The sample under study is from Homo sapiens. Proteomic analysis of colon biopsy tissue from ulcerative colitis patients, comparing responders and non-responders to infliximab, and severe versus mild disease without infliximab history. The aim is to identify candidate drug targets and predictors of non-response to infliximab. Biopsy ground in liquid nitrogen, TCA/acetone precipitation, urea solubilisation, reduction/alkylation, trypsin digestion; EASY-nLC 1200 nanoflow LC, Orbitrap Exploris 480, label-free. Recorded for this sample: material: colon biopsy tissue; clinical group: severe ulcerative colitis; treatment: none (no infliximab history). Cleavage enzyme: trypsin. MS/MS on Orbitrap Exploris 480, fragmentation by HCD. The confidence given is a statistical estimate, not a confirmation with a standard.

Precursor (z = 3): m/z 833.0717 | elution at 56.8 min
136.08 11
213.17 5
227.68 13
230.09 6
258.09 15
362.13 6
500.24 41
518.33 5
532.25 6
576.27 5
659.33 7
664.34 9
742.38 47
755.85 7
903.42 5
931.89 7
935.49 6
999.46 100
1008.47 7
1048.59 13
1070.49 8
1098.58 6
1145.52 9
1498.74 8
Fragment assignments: y4 532.25 | y6 +PI 742.38 | y8 +PC[Carbamidomethyl] 999.46 | y8 2+ 500.24 | b6 664.34 | b9 +GLT 935.49 | b10 +L 1048.59 | b14 1498.74 | int(PC[Carbamidomethyl]-CO) 230.09 | int(PC[Carbamidomethyl]) 258.09 | immonium Y 136.08
Proposed sequence: VEANLHGLTLYDTAPC[Carbamidomethyl]PINNER [90%]
Modified residues: carbamidomethylation on C16
Formula: C107H169N31O36S
Calculated monoisotopic mass: 2496.2067 Da
Mass error: -5.4 ppm
Matched intensity: 75%
Source protein: DNA damage-regulated autophagy modulator protein 2 (DRAM2, Q6UX65)
Position in protein: 237-258
Taxon: Homo sapiens
Neutral mass: 2496.193 Da
Residues the ladder does not order: V1-H6, G7-T9, Y11-A14, P15-C16, P17-I18, N19-R22